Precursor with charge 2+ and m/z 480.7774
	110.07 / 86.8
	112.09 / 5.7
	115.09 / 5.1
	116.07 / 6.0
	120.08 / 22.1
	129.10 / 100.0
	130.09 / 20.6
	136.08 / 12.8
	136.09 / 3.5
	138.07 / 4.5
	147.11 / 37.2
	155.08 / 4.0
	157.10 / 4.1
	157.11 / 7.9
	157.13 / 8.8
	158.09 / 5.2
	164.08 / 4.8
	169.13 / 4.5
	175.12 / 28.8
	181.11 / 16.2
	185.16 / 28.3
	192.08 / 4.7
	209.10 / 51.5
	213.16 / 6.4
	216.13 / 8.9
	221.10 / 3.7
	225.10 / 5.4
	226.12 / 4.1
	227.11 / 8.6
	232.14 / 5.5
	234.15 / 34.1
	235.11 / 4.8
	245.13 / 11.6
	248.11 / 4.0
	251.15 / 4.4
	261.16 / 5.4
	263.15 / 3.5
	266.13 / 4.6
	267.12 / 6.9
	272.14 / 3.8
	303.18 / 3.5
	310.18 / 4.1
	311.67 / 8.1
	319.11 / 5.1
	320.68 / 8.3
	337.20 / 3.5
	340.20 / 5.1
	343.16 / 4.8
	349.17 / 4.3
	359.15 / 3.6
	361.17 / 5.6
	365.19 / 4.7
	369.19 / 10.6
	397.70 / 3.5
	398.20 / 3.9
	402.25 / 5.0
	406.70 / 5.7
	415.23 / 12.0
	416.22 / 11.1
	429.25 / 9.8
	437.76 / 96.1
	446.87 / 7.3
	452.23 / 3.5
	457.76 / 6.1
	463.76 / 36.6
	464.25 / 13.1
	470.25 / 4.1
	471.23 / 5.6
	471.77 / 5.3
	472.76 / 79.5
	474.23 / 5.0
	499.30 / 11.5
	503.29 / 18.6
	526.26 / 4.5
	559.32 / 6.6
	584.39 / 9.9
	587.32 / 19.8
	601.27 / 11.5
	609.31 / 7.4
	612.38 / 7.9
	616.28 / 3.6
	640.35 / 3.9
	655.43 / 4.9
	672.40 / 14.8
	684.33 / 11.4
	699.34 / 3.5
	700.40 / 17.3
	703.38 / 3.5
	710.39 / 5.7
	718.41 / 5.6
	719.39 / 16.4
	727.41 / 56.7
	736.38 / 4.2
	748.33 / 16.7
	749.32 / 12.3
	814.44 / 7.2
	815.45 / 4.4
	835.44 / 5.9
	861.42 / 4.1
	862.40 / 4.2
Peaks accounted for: 175.12 [y1] | 303.18 [y2] | 402.25 [y3] | 503.29 [y4] | 157.11 [y1-H2O] | 158.09 [y1-NH3] | 700.40 [y6-NH3] | 814.44 [y7-H2O] | 226.12 [b2-H2O] | 216.13 [a2] | 471.77 [p-H2O++] | 112.09 [immonium R-NH3]
Putative peptide: KDTITVQR
Certainty: 65%

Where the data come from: Peptides were produced with trypsin as the protease. Data were collected with HCD fragmentation on Orbitrap Exploris 480.